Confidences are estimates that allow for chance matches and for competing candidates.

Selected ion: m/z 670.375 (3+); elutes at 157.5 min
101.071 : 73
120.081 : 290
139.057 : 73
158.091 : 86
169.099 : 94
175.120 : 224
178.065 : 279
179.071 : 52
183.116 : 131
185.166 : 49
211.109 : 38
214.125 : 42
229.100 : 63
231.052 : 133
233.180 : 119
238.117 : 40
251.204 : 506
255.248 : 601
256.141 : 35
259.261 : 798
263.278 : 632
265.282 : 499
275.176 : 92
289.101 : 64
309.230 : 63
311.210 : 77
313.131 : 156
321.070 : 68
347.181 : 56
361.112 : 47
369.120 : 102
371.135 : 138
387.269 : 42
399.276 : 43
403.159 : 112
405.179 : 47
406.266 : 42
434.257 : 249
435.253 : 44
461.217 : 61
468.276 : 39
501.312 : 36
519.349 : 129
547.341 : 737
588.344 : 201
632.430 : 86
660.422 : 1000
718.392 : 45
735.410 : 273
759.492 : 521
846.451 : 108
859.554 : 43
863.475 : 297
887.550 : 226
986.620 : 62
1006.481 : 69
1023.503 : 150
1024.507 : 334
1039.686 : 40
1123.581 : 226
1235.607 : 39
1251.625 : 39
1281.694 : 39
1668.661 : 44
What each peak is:
175.12 y1
387.27 y3
501.31 y4
588.34 y5
735.41 y6
863.48 y7
1023.50 y8
434.26 b1
547.34 b2
660.42 b3
759.49 b4
887.55 b5
986.62 b6
158.09 y1-NH3
718.39 y6-NH3
846.45 y7-NH3
1006.48 y8-NH3
406.27 a1
519.35 a2
632.43 a3
859.55 a5
101.07 imm Q
120.08 imm F
Call: (tmtpro)-ELLVQVC(cam)QFSNVLR
How sure: firm
Chemical formula: C83[13C]7H150N22[15N]2O25S
Monoisotopic mass: 2008.1100 Da
Cleavages seen: 12 of 13
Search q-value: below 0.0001
Source protein: Propionate--CoA ligase (Acss2, A0A9J7G9H9)
Order not fixed by the main ion series: V12-L13

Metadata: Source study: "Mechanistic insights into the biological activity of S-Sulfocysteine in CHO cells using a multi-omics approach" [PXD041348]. Species of origin: Cricetulus griseus. Recorded for this sample: run type: fraction series; strain: CHO-K1 GS; material: cells; extract: tryptic peptides, high pH reversed-phase fraction; fraction: fraction 4. Digest: trypsin. Instrument for these spectra: timsTOF Pro.